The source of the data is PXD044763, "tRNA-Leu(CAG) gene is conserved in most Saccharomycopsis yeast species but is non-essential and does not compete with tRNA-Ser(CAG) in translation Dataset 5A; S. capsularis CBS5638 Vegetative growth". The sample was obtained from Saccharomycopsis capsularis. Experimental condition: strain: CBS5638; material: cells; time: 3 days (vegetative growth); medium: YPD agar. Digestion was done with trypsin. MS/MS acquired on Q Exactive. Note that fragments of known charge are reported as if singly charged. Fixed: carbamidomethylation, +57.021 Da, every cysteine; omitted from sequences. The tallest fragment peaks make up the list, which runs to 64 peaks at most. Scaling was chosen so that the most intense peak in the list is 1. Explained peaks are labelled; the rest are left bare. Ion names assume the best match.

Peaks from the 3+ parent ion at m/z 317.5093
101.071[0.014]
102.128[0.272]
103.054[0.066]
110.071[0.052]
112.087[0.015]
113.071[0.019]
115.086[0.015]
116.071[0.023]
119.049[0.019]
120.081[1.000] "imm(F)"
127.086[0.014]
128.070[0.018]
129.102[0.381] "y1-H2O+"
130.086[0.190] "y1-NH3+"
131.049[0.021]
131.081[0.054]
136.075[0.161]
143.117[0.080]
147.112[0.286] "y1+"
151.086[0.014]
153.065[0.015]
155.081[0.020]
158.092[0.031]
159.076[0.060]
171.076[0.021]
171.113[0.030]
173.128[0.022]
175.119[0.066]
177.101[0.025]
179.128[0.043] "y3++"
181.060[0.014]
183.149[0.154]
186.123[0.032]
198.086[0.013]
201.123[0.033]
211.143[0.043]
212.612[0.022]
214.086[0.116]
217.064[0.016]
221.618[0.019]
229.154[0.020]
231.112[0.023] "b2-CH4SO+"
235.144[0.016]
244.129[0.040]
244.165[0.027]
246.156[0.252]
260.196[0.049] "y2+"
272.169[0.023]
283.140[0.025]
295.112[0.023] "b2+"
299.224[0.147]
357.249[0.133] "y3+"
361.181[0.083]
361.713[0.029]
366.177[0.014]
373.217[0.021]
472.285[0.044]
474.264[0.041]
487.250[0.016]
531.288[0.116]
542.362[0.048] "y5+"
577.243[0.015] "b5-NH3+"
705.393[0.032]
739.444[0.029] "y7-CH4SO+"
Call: FM(+15.99)NGKPIK (99%)
Precursor mass error: +0.6 ppm; Cleavages seen: 5 of 7; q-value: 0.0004; Protein: Plasma membrane ATPase (DASC09_048750, A0AAV5QTI6); Observed mass: 949.506 Da; Order taken from the database: F1-M2, G4-K5